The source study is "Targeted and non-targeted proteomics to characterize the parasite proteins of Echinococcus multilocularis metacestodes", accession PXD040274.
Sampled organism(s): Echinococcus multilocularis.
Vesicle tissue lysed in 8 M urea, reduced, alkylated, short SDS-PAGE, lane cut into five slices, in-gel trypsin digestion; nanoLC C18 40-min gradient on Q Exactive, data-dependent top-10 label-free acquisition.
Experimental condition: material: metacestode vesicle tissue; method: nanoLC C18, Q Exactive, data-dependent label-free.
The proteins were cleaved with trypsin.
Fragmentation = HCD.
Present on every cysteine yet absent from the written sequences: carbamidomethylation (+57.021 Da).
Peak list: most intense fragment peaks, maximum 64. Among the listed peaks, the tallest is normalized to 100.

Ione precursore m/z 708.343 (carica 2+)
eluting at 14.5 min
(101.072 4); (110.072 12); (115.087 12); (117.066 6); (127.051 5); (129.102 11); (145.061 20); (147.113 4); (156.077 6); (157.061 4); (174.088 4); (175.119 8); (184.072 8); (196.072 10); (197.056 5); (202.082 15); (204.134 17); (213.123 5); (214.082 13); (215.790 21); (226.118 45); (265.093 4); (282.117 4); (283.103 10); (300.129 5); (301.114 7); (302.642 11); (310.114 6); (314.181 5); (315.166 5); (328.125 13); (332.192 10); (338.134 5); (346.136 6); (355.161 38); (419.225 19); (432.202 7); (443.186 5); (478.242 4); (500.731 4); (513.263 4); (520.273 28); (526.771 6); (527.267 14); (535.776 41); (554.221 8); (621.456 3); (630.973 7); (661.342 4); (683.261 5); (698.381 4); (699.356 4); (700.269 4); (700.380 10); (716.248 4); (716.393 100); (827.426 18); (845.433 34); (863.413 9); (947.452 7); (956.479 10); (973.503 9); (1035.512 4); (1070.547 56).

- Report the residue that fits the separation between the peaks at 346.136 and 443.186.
  The gap amounts to 97.050; the matching residue is proline (P) at residue mass 97.053.

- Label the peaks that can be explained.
  147.113 -> y(1) +K | 204.134 -> y(2) +G | 332.192 -> y(3) +Q | 419.225 -> y(4) +S | 520.273 -> y(5) +T | 716.393 -> y(7) +PV | 845.433 -> y(8) +E | 973.503 -> y(9) +Q | 1070.547 -> y(10) +P | 535.776 -> y(10)++ | 145.061 -> b(2) +GS | 346.136 -> b(4) +SN | 443.186 -> b(5) +P | 129.102 -> y(1)-H2O | 314.181 -> y(3)-H2O | 315.166 -> y(3)-NH3 | 698.381 -> y(7)-H2O | 827.426 -> y(8)-H2O | 956.479 -> y(9)-NH3 | 478.242 -> y(9)-H2O++ | 526.771 -> y(10)-H2O++ | 527.267 -> y(10)-NH3++ | 127.051 -> b(2)-H2O | 214.082 -> b(3)-H2O | 328.125 -> b(4)-H2O | 554.221 -> b(6)-NH3 | 683.261 -> b(7)-NH3 | 117.066 -> a(2) | 174.088 -> SN-CO internal | 184.072 -> SN-H2O internal | 202.082 -> SN internal | 226.118 -> PQ internal | 355.161 -> PQE internal | 513.263 -> PVTSQ internal | 101.072 -> Imm-Q

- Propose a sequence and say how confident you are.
  GSSNPQEPVTSQGK [confident, 99%]

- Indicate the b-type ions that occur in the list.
  b2, b4 and b5.

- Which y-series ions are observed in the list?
  y1, y2, y3, y4, y5, y7, y8, y9 and y10.

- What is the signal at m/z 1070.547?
  The identity of the m/z 1070.547 peak is y(10): the last 10 residues (PQEPVTSQGK), charge 1+.